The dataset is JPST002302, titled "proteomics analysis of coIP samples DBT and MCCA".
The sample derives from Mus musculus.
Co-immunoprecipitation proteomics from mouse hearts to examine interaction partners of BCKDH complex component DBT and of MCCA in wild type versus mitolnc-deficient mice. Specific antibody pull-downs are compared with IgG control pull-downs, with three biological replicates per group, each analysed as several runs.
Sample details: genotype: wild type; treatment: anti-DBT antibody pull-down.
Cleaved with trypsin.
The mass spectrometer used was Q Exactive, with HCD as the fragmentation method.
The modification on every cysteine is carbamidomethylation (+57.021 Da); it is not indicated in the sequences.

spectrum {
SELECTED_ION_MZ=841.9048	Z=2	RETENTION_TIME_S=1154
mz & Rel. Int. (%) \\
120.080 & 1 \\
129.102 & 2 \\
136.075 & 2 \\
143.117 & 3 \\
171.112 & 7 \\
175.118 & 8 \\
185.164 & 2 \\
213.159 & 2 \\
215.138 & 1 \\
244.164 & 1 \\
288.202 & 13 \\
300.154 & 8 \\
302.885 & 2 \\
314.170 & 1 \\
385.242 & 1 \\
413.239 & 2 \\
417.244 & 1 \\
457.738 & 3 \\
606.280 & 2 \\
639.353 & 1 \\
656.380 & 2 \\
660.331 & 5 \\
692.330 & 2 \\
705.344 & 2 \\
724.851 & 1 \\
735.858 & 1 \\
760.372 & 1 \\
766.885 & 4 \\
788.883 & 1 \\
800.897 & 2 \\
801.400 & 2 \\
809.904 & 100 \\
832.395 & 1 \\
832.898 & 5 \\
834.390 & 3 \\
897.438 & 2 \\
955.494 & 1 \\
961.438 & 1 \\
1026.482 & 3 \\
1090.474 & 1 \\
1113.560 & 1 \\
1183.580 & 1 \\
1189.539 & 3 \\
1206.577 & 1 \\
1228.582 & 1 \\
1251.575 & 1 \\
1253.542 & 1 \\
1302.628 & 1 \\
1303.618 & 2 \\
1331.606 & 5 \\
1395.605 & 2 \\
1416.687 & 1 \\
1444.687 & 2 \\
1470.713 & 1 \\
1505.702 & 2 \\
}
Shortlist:
1. VAELYEEEM(+15.99)RELR: confident
Mods: oxidation on M9
Chemical formula: C71H115N19O26S
Mass error: -1.8 ppm
Intensity explained: 78%
Protein: Desmin (Des, P31001)
Observed mass: 1681.795 Da
Stretches of unproven order: V1-A2, Y5-E6, E8-R10
Fragment annotation: immonium Y (136.075), a2 (143.117), b2 (171.112), y1 (175.118), y2 (288.202), b3 (300.154), int. AEL (314.170), a4 (385.242), b4 (413.239), y3 (417.244), y5-CH4SO (656.380), y10-CH4SO 2+ (660.331), y10 2+ (692.330), b6 (705.344), prec-CH4SO 2+ (809.904), y6-NH3 (832.395), prec-H2O 2+ (832.898), b7 (834.390), y7-NH3 (961.438), y8-NH3 (1090.474), y9-CH4SO (1206.577), y9-NH3 (1253.542), b11-CH4SO (1331.606), b11 (1395.605), b12-CH4SO (1444.687)